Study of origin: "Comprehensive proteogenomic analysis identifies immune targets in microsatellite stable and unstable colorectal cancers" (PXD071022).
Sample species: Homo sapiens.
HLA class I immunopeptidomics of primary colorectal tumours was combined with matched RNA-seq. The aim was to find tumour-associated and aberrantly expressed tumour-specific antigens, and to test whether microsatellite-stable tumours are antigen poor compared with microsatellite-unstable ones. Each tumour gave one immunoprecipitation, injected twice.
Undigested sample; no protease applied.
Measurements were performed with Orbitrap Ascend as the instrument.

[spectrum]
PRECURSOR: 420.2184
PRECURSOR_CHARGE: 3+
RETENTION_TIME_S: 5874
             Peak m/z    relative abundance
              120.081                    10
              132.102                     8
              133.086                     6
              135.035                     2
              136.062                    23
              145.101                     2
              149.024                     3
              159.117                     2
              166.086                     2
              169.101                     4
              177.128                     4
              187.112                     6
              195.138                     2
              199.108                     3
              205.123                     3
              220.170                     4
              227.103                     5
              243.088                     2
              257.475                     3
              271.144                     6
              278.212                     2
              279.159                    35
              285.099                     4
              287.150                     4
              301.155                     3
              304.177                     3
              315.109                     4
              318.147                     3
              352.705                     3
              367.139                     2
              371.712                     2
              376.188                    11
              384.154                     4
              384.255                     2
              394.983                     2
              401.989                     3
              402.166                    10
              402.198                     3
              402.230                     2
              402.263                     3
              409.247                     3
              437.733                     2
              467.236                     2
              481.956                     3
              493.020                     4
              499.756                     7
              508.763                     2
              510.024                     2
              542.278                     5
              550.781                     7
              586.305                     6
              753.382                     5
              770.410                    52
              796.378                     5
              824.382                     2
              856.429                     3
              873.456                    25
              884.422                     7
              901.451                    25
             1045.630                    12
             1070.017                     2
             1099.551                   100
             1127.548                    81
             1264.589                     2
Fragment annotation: 132.10 is y1 +L, 304.18 is b2 +FR, 467.24 is b3 +Y, 770.41 is b5 +FR, 901.45 is b6 +M, 499.76 is b7(2+) +P, 1127.55 is b8 +E, 287.15 is b2-NH3, 753.38 is b5-NH3, 884.42 is b6-NH3, 873.46 is a6, 1099.55 is a8, 120.08 is immonium F
Proposed peptide: FRYFRMPEL
Match confidence: 99%
Modified residues: none
Elemental formula: C60H87N15O13S
Calculated monoisotopic mass: 1257.6328 Da
Precursor error: +0.4 ppm
Bond coverage: 6 of 8
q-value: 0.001
Protein match: Long-chain-fatty-acid--CoA ligase 1 (ACSL1, P33121)
Taxon: Homo sapiens
Measured neutral mass: 1257.633 Da